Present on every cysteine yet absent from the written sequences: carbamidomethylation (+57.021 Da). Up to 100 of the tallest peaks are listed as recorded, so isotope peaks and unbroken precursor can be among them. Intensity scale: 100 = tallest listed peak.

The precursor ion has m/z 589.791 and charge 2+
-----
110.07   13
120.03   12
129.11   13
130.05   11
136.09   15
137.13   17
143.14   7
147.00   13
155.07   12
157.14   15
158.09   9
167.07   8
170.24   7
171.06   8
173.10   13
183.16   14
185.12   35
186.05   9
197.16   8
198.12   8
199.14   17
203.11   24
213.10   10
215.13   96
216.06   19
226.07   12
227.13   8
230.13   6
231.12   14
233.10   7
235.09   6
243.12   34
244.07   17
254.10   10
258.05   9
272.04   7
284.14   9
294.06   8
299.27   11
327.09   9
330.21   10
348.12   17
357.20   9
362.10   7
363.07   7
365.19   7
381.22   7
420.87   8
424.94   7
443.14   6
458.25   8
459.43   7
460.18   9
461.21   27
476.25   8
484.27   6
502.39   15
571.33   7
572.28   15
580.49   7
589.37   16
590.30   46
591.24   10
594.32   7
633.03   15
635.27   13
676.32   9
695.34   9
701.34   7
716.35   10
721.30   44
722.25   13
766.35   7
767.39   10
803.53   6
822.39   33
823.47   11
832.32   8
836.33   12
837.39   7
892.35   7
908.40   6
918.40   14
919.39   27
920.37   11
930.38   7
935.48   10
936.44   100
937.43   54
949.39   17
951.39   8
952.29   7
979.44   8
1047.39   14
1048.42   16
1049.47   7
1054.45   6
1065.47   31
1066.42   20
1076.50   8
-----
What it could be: {"LENTMELYR[Label:13C(6)15N(4)]": 0.99}
PTMs: a heavy SILAC label on R9; Elemental formula: C44[13C]6H81N9[15N]4O17S; Monoisotopic mass: 1177.5677 Da; Taxon: Homo sapiens; Observed mass: 1177.567 Da
Peak identities:
936.44: y7
215.13: a2
937.43: y7 isotope
721.30: y5
185.12: y1
243.12: b2
822.39: y6
1065.47: y8
919.39: y7-NH3
461.21: y3
1066.42: y8 isotope
348.12: y2
1048.42: y8-NH3
136.09: immonium Y
572.28: y4-H2O or b5-NH3
918.40: y7-H2O
722.25: y5 isotope
823.47: y6 isotope
920.37: y7-NH3 isotope
330.21: y2-H2O
357.20: b3
458.25: b4
167.07: y1-H2O
571.33: b5-H2O
1049.47: y8-NH3 isotope
701.34: b6-NH3

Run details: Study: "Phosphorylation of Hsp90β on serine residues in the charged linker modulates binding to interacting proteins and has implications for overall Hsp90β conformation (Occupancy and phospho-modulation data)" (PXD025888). Sample origin: Homo sapiens. Note that the instrument was Orbitrap Fusion. Fragment tolerance: 0.5 m/z.